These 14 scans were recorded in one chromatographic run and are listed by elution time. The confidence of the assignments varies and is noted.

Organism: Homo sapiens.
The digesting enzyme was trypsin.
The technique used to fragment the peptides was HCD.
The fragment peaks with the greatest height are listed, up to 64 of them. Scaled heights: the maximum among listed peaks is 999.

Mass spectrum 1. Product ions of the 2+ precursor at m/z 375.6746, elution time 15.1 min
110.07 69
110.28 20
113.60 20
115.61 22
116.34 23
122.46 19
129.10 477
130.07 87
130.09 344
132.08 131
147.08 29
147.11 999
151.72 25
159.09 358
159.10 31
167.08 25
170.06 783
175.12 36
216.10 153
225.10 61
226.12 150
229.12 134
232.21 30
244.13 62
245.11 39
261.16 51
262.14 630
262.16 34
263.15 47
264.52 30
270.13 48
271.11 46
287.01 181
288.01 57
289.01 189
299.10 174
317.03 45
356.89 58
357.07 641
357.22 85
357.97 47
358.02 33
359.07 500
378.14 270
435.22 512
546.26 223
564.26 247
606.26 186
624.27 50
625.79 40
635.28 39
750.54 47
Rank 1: WESSNK
Match confidence: 95%
Mods: none; Theoretical neutral mass: 749.3344 Da
Peak assignments:
147.11: y_1
435.22: y_4
129.10: y_1-H2O
159.09: W immonium
130.09: y_1-NH3
564.26: y_5
546.26: y_5-H2O
244.13: y_2-NH3
261.16: y_2

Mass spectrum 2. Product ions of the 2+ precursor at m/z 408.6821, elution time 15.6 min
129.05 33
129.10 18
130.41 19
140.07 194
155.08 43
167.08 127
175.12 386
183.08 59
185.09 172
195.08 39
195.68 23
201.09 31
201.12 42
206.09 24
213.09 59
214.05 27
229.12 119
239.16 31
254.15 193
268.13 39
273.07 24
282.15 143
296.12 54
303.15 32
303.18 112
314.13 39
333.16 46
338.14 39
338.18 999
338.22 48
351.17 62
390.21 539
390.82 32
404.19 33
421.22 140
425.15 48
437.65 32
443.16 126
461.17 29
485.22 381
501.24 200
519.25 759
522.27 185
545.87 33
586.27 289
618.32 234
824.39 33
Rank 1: ETTM[Oxidation]YR
Match confidence: 98%
Mods: oxidation on M4; Theoretical neutral mass: 815.3484 Da
Peak assignments:
338.18: y_2
175.12: y_1
485.22: y_3
586.27: y_4
522.27: y_4-CH4SO
421.22: y_3-CH4SO
213.09: b_2-H2O
314.13: b_3-H2O
461.17: b_4-H2O

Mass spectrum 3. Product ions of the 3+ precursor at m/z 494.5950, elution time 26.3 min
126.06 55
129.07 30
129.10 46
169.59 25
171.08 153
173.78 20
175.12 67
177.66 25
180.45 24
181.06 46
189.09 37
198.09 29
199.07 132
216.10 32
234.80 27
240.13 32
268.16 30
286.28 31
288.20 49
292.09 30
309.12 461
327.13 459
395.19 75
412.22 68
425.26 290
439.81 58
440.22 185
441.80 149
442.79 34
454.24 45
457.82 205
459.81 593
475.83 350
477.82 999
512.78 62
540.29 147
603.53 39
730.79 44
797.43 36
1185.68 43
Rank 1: QSQ[Deamidated]LVQEKDHLR
Match confidence: 95%
Mods: deamidation on Q3; Theoretical neutral mass: 1480.7634 Da
Peak assignments:
327.13: b_3-H2O
425.26: y_3
440.22: b_4-H2O
540.29: y_4
199.07: b_2-NH3
175.12: y_1
512.78: y_8++
288.20: y_2
454.24: y_7-H2O++
797.43: y_6
216.10: b_2
198.09: b_2-H2O

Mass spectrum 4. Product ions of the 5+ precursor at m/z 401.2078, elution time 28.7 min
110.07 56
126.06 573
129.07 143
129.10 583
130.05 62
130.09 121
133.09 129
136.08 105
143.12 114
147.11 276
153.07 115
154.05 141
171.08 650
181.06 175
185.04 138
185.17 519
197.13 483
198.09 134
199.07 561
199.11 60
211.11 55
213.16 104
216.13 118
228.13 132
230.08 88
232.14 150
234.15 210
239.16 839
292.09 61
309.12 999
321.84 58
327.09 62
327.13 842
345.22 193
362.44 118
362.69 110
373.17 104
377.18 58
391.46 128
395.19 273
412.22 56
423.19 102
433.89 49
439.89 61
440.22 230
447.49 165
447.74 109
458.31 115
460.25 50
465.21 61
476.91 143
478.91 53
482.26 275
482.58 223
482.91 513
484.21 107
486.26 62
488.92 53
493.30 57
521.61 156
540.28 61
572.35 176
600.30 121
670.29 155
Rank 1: [Gln->pyro-Glu]-QSQLVQEKDHLRGEHSK
Match confidence: 90%
Mods: cyclisation to pyroglutamate on the N-terminus; Theoretical neutral mass: 2001.0028 Da
Peak assignments:
309.12: b_3-H2O
327.13: b_3
171.08: a_2
129.10: y_1-H2O
199.07: b_2
147.11: y_1
482.26: y_8++
234.15: y_2
181.06: b_2-H2O
521.61: y_13+++
130.09: y_1-NH3
216.13: y_2-H2O
373.17: internal EKD
423.19: b_4-NH3
321.84: y_8+++
110.07: H immonium

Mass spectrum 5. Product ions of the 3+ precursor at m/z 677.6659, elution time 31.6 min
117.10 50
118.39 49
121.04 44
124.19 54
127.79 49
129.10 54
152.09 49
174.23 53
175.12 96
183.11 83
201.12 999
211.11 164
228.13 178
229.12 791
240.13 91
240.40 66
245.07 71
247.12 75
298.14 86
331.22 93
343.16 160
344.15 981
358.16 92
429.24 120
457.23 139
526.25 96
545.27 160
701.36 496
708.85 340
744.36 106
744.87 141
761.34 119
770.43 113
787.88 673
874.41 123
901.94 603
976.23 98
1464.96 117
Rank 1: VQ[Deamidated]DLSAGGQGSLTDSGPERR
Match confidence: 65%
Not ruled out: VQDLSAGGQGSLTDSGPERR isolated at M+1 (25%)
Peak assignments (best match):
201.12: a_2
344.15: b_3
229.12: b_2
787.88: y_16++
901.94: y_18++
701.36: y_6
708.85: y_14++
211.11: b_2-H2O
457.23: b_4
429.24: a_4
744.36: y_15++
175.12: y_1
526.25: b_5-H2O
331.22: y_2
358.16: internal Q[Deamidated]DL
245.07: internal Q[Deamidated]D

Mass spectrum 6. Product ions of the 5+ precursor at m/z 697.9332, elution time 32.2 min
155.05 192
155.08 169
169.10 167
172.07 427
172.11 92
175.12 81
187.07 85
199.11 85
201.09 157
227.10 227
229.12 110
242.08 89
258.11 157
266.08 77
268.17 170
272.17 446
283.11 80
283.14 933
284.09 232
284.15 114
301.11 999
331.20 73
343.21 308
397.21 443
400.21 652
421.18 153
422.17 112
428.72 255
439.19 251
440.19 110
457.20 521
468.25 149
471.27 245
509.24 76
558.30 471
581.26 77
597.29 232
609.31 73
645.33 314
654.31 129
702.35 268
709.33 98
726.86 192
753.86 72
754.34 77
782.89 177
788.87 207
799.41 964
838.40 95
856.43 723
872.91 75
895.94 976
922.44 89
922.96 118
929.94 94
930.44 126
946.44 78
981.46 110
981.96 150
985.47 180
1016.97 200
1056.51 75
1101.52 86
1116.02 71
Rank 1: SSPGQPEAGPEGAQERPSQAAPAVEAEGPGSSQAPR isolated at M+1
Match confidence: 90%
Mods: none; Theoretical neutral mass: 3483.6251 Da
Peak assignments:
799.41: y_8
283.14: internal PGQ
856.43: y_9
400.21: y_8++
457.20: b_5
558.30: y_5
272.17: y_2
397.21: internal PAVE
645.33: y_6
343.21: y_3
702.35: y_7
428.72: y_9++
439.19: b_5-H2O
471.27: y_4
597.29: internal PAVEAE
227.10: internal PE
1016.97: b_21++
726.86: y_15++
985.47: y_10
268.17: internal PAV
155.08: internal PG
169.10: internal AP
201.09: internal EA
258.11: internal QE
981.96: b_20++ isotope
468.25: internal PAVEA
981.46: b_20++
229.12: internal VE
172.11: y_3++
187.07: internal EG
199.11: internal PE-CO
175.12: y_1
581.26: internal PEAGPE
754.34: b_8
509.24: internal PGQPE
1056.51: y_11
753.86: y_16-NH3++

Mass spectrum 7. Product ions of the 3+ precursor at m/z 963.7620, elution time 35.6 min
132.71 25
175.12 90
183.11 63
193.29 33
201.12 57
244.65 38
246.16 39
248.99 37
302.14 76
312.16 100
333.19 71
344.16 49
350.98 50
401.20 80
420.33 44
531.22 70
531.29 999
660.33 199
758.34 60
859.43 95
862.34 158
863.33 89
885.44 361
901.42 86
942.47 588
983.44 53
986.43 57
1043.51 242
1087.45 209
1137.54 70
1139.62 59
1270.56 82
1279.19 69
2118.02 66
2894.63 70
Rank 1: [Carbamyl]-VTEAPC[Carbamidomethyl]YPGAPSTEASGQTGPQEPTSAR
Match confidence: 90%
Mods: carbamylation on the N-terminus and carbamidomethylation on C6; Theoretical neutral mass: 2888.2883 Da
Peak assignments:
531.29: y_5
942.47: y_9
885.44: y_8
1043.51: y_10
660.33: y_6
175.12: y_1
302.14: internal TEA
333.19: y_3
246.16: y_2

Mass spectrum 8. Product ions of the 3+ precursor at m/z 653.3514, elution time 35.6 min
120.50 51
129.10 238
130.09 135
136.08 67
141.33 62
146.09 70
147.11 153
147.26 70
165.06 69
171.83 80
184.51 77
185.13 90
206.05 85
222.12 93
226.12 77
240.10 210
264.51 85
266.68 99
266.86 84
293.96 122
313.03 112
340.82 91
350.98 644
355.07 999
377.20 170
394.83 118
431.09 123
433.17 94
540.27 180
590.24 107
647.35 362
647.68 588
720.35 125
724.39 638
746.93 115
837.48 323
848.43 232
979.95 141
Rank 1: QQETHLKQQLALYTEK
Match confidence: 90%
Mods: none; Theoretical neutral mass: 1957.0269 Da
Peak assignments:
724.39: y_6
647.68: parent-NH3+++
647.35: parent-H2O+++
837.48: y_7
129.10: y_1-H2O
848.43: b_7-NH3
240.10: b_2-NH3
540.27: y_4
377.20: y_3
147.11: y_1
130.09: y_1-NH3
185.13: internal LA
136.08: Y immonium

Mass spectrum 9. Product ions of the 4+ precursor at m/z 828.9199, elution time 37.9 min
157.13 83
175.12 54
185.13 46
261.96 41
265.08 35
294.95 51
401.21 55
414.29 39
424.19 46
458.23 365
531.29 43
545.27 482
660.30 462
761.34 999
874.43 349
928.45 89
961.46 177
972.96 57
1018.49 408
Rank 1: ALQTERNDLNKRVQDLSAGGQGSLTDSGPER
Match confidence: 90%
Mods: none; Theoretical neutral mass: 3311.6454 Da
Peak assignments:
761.34: y_7
545.27: y_5
660.30: y_6
1018.49: y_10
458.23: y_4
874.43: y_8
961.46: y_9
928.45: b_8
157.13: a_2
401.21: y_3
175.12: y_1
185.13: b_2

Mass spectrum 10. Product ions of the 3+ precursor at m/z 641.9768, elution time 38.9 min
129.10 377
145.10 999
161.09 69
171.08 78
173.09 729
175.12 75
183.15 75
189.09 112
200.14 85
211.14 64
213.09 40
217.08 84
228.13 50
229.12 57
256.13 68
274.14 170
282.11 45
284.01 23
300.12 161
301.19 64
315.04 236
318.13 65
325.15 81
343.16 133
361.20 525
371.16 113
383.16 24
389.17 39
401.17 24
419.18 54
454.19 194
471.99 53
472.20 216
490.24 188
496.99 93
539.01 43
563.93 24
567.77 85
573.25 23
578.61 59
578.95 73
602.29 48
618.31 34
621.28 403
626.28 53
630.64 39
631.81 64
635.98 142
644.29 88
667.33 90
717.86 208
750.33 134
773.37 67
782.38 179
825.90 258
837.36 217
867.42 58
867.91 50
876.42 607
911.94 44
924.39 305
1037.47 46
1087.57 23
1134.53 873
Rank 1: TATSETAKPLSSEMEWR
Match confidence: 99%
Mods: none; Theoretical neutral mass: 1922.9044 Da
Peak assignments:
145.10: a_2
1134.53: y_9
173.09: b_2
876.42: y_15++
361.20: y_2
621.28: y_4
924.39: y_7
825.90: y_14++
837.36: y_6
472.20: b_5-H2O
717.86: y_12++
490.24: y_3
782.38: y_13++
274.14: b_3
300.12: internal TSE-H2O
635.98: parent-H2O+++
750.33: y_5
343.16: b_4-H2O
189.09: internal TS
667.33: y_11++
644.29: b_7-H2O
200.14: internal AK
567.77: y_9++
217.08: internal SE
171.08: internal TS-H2O
183.15: internal PL-CO
175.12: y_1
161.09: internal TS-CO
256.13: b_3-H2O
773.37: b_8-NH3
318.13: internal TSE
211.14: internal PL
631.81: y_10++
301.19: internal TAK
867.42: y_15-H2O++
419.18: y_6++
867.91: y_15-NH3++
1037.47: y_8
911.94: y_16++
389.17: internal ATSE
573.25: b_6-H2O
1087.57: b_11

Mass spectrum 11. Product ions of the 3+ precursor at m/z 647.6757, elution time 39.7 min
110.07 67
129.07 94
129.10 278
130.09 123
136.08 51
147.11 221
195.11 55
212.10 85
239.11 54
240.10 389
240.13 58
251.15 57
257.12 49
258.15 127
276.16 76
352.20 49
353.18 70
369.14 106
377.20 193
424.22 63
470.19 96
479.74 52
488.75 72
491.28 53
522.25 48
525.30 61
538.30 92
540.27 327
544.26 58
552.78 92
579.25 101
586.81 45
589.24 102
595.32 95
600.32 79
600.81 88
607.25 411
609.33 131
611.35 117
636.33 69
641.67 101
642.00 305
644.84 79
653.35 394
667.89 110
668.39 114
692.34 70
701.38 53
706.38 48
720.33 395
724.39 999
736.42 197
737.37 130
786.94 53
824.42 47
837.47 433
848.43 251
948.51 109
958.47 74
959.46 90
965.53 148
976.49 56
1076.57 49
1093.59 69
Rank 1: [Gln->pyro-Glu]-QQETHLKQQLALYTEK
Match confidence: 99%
Mods: cyclisation to pyroglutamate on the N-terminus; Theoretical neutral mass: 1940.0003 Da
Peak assignments:
724.39: y_6
837.47: y_7
607.25: b_5
720.33: b_6
653.35: y_5
240.10: b_2
540.27: y_4
642.00: parent-NH3+++
129.10: y_1-H2O
848.43: b_7
147.11: y_1
736.42: y_12++
377.20: y_3
965.53: y_8
258.15: y_2-H2O
130.09: y_1-NH3
611.35: y_10++
668.39: y_11++ isotope
667.89: y_11++
948.51: y_8-NH3
369.14: b_3
589.24: b_5-H2O
579.25: a_5
641.67: parent-H2O+++
470.19: b_4
538.30: y_9-H2O++
552.78: b_9++
959.46: b_8-NH3
600.81: b_10-H2O++ isotope
212.10: a_2
600.32: b_10-H2O++
644.84: b_11++
276.16: y_2
958.47: b_8-H2O
488.75: b_8++
636.33: y_5-NH3
1093.59: y_9
110.07: H immonium
544.26: b_9-NH3++
251.15: internal HL
976.49: b_8
239.11: internal TH
701.38: b_12++
786.94: y_13++
479.74: b_8-H2O++
136.08: Y immonium
352.20: internal THL
1076.57: y_9-NH3
257.12: internal QQ
706.38: y_6-H2O
522.25: y_4-H2O
824.42: b_14-H2O++

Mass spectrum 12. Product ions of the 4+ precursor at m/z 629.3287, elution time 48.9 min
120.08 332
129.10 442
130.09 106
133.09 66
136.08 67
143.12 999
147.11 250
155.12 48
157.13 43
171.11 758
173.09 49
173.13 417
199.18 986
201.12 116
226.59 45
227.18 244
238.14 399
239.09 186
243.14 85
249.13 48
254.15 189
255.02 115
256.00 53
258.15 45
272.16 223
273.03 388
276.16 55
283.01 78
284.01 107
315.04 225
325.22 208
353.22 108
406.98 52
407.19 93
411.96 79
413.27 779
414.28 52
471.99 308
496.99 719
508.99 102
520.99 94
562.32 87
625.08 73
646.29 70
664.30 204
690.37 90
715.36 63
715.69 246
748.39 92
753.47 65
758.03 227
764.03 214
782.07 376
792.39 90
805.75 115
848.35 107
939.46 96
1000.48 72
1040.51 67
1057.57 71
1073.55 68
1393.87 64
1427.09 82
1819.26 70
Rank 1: VAAKNALESYTYNIKQTVEDEK
Match confidence: 60%
Not ruled out: IIKGFEC[Carbamidomethyl]KPHSQPWQAALFEK (5%)
Peak assignments (best match):
143.12: a_2
171.11: b_2
129.10: y_1-H2O
782.07: y_20+++
147.11: y_1
715.69: y_18+++
805.75: y_21+++
353.22: b_4-NH3
130.09: y_1-NH3
625.08: parent-NH3++++
136.08: Y immonium
276.16: y_2
258.15: y_2-H2O

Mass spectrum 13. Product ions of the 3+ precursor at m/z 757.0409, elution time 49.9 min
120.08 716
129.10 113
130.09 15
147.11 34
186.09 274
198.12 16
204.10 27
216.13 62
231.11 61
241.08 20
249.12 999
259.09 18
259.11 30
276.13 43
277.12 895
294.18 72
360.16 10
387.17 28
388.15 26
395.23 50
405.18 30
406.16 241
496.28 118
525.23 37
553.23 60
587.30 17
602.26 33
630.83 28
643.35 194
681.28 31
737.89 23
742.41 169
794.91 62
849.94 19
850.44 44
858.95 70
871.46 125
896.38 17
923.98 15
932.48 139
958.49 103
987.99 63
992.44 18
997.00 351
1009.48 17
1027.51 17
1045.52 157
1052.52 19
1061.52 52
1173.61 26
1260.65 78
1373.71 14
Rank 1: FEEFQNTLSKSSEVFTTFK
Match confidence: 99%
Mods: none; Theoretical neutral mass: 2268.0950 Da
Peak assignments:
249.12: a_2
277.12: b_2
120.08: F immonium
997.00: y_17++
406.16: b_3
643.35: y_5
742.41: y_6
1045.52: y_9
932.48: y_16++
871.46: y_7
496.28: y_4
129.10: y_1-H2O
958.49: y_8
1260.65: y_11
294.18: y_2
858.95: y_15++
987.99: y_17-H2O++
216.13: internal SK
794.91: y_14++
553.23: b_4
1061.52: y_18++
395.23: y_3
850.44: y_15-NH3++
276.13: internal FQ
525.23: a_4
147.11: y_1
259.11: b_2-H2O
405.18: internal EFQ
387.17: internal EFQ-H2O
630.83: y_11++
388.15: b_3-H2O
1173.61: y_10
737.89: y_13++
849.94: y_15-H2O++
1052.52: y_18-H2O++
992.44: b_8-NH3
1027.51: y_9-H2O
896.38: b_7
198.12: internal SK-H2O
130.09: y_1-NH3

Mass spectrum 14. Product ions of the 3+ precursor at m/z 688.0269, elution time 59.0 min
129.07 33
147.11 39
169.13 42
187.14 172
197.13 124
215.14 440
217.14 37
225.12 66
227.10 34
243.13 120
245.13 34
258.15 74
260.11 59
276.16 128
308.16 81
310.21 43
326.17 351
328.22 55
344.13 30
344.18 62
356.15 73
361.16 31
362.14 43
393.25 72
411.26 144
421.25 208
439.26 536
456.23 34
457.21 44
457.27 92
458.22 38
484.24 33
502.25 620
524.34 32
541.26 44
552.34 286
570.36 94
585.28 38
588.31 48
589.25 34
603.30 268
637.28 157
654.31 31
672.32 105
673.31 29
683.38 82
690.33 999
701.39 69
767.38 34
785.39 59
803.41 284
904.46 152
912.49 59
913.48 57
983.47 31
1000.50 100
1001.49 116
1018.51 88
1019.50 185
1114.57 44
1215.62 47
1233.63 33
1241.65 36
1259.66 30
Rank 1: EITLLMQTLN[Deamidated]TLSTPEEK
Match confidence: 80%
Not ruled out: EITLLMQ[Deamidated]TLNTLSTPEEK (20%)
Peak assignments (best match):
690.33: y_6
502.25: y_4
439.26: b_4-H2O
215.14: a_2
326.17: b_3-H2O
552.34: b_5-H2O
803.41: y_7
603.30: y_5
1019.50: y_9
904.46: y_8
276.16: y_2
243.13: b_2
1001.49: y_9-H2O
672.32: y_6-H2O
457.27: b_4
683.38: b_6-H2O
258.15: y_2-H2O
356.15: internal PEE
701.39: b_6
225.12: b_2-H2O
344.18: b_3
912.49: b_8-H2O
260.11: internal MQ
913.48: b_8-NH3
328.22: internal ITL
1215.62: y_11-H2O
1114.57: y_10-H2O
310.21: internal ITL-H2O
147.11: y_1
585.28: y_5-H2O
217.14: internal LM-CO
1241.65: b_11-H2O
227.10: internal PE
245.13: internal LM
1233.63: y_11
484.24: y_4-H2O
361.16: internal MQT
1259.66: b_11
673.31: y_6-NH3